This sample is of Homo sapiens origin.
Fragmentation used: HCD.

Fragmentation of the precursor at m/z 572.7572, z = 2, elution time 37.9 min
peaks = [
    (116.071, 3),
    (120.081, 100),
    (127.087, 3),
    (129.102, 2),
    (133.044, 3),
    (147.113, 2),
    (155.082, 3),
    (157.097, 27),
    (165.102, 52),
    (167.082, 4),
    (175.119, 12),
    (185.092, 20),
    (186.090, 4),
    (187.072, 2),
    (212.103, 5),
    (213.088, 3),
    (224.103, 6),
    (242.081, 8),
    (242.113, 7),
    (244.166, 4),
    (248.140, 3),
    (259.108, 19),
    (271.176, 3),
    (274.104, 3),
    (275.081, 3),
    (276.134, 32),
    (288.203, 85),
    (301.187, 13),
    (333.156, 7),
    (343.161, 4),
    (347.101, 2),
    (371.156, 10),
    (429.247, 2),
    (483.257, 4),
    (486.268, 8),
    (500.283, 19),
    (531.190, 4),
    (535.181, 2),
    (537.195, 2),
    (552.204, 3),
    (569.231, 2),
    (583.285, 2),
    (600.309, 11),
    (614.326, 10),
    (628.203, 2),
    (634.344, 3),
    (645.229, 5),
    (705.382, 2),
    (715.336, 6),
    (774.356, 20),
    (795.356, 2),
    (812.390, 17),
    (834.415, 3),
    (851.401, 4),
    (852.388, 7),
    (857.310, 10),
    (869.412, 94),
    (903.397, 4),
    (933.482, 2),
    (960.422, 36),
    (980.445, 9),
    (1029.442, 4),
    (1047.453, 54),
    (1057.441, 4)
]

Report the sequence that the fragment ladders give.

The uncharged mass of the precursor at m/z 572.7572 (2+) is 1143.500 Da.

y ions in order from the C-terminus, measured from water plus a proton (19.018):
y1 175.119: +156.101 = R
y2 288.203: +113.084 = L/I
y4 500.283: +212.080 = a gap that could be D + P
y5 614.326: +114.043 = N
y6 774.356: +160.030 = C(+57.02)
y7 903.397: +129.041 = E
y8 960.422: +57.025 = G
y9 1047.453: +87.031 = S
From the last y ion up to MH+: 97.05 = P

b series (read from the N-terminus; start 1.007, a proton):
b2 185.092: +184.085 = a gap that could be P + S
b3 242.113: +57.021 = G
b4 371.156: +129.043 = E
b5 531.190: +160.034 = C(+57.02)
b6 645.229: +114.039 = N
b8 857.310: +212.081 = a gap that could be D + P
(MH+ - H2O) less the final b ion: 269.19 = a gap that could be L/I + R

From these steps alone: PSGEC(+57.02)N(212.081 Da)LR. Each L may be isoleucine.

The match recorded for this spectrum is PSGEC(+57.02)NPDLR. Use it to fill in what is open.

PD weighs 212.080, for the gap of 212.081.
Its calculated mass is 1143.498 Da, and the precursor gives 1143.500.

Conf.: 99%
Ion assignments:
- 133.044: imm(C(cam))
- 157.097: a2
- 167.082: b2-H2O
- 175.119: y1
- 185.092: b2
- 187.072: internal GE
- 212.103: internal NP
- 213.088: internal PD
- 224.103: b3-H2O
- 242.113: b3
- 271.176: y2-NH3
- 274.104: internal SGE
- 275.081: internal C(+57.02)N
- 288.203: y2
- 343.161: a4
- 347.101: internal GEC(+57.02)
- 371.156: b4
- 483.257: y4-NH3
- 500.283: y4
- 531.190: b5
- 614.326: y5
- 628.203: b6-NH3
- 645.229: b6
- 774.356: y6
- 857.310: b8
- 903.397: y7
- 960.422: y8
- 1029.442: y9-H2O
- 1047.453: y9